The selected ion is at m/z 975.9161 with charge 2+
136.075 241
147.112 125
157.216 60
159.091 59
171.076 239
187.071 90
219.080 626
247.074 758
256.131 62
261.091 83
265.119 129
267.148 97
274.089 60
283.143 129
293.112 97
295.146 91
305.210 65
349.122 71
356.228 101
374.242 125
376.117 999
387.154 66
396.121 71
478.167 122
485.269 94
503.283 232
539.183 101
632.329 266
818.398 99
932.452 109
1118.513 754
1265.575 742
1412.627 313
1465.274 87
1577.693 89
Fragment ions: 147.11 (y1); 374.24 (y3); 503.28 (y4); 632.33 (y5); 818.40 (y6); 932.45 (y7); 1118.51 (y9); 1265.58 (y10); 1412.63 (y11); 247.07 (b2); 376.12 (b3); 539.18 (b4); 356.23 (y3-H2O); 485.27 (y4-H2O); 219.08 (a2); 187.07 (int(GE)); 261.09 (int(ME)); 265.12 (int(EY-CO)); 267.15 (int(FF-CO)); 293.11 (int(EY)); 295.15 (int(FF)); 387.15 (int(EEQ)); 136.08 (imm(Y)); 159.09 (imm(W))
ID: DMEYFFGENWEEQVK
Probability: 99%
PTMs: none; Molecular formula: C89H119N19O29S; Calculated mass: 1949.8142 Da; Precursor mass error: +1.8 ppm; Cleavages seen: 11 of 14; Protein match: Heme oxygenase 2 (Hmox2, P23711); Species: Rattus norvegicus; Order taken from the database: D1-M2, G7-E8, Q13-V14

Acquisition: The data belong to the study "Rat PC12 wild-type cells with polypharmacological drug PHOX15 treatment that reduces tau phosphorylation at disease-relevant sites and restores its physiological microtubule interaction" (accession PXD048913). Organism of origin: Rattus norvegicus. Cleaved with trypsin. Mass spectrometer used: Q Exactive.